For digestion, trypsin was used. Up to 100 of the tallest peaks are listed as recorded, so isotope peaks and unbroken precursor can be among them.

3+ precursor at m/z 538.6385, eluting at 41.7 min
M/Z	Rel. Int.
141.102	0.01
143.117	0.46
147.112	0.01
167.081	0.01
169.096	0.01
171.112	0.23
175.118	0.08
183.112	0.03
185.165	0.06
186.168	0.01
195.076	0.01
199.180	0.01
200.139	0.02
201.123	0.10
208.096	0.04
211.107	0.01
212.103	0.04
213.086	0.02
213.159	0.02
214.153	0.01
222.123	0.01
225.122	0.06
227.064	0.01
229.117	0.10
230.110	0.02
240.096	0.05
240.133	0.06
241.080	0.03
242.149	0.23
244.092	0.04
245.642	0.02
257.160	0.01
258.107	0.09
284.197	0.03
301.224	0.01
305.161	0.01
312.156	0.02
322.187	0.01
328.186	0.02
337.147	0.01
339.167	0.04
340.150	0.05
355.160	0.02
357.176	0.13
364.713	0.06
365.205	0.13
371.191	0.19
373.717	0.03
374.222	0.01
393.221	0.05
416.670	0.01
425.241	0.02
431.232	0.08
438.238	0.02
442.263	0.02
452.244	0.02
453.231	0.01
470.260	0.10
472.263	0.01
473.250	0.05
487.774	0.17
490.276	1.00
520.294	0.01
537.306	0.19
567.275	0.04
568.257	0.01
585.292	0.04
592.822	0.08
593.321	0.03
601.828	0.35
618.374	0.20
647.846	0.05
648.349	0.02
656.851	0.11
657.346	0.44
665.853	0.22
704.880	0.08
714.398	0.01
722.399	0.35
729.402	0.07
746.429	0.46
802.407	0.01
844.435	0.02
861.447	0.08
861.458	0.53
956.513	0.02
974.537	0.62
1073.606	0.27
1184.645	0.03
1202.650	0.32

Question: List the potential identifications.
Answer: AVLQEVLDQKPAFR - confident

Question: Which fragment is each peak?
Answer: 175.118: y1 | 322.187: y2 | 393.221: y3 | 490.276: y4 | 245.642: y4++ | 618.374: y5 | 746.429: y6 | 373.717: y6++ | 861.458: y7 | 431.232: y7++ | 974.537: y8 | 487.774: y8++ | 1073.606: y9 | 1202.650: y10 | 601.828: y10++ | 665.853: y11++ | 722.399: y12++ | 171.112: b2 | 284.197: b3 | 305.161: y2-NH3 | 472.263: y4-H2O | 473.250: y4-NH3 | 729.402: y6-NH3 | 365.205: y6-NH3++ | 844.435: y7-NH3 | 1184.645: y10-H2O | 592.822: y10-H2O++ | 656.851: y11-H2O++ | 657.346: y11-NH3++ | 143.117: a2 | 141.102: int PA-CO | 169.096: int PA | 185.165: int VL-CO | 201.123: int EV-CO | 211.107: int EV-H2O | 213.159: int VL | 214.153: int LQ-CO | 229.117: int EV | 240.096: int QE-H2O | 242.149: int LQ | 244.092: int DQ | 257.160: int QK | 258.107: int QE | 328.186: int VLD | 339.167: int QEV-H2O | 357.176: int QEV | 371.191: int LQE | 470.260: int VLQE | 186.168: int VL-CO iso1 | 374.222: y6++ iso1 | 593.321: y10-H2O++ iso1

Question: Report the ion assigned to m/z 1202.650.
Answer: The peak at m/z 1202.650 is assigned to y10, which represents the last 10 residues (EVLDQKPAFR), charge 1+.

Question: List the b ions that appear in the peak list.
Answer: b2 and b3.

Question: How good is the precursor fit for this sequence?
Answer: The error is 0.0 ppm, given a calculated m/z of 538.6385.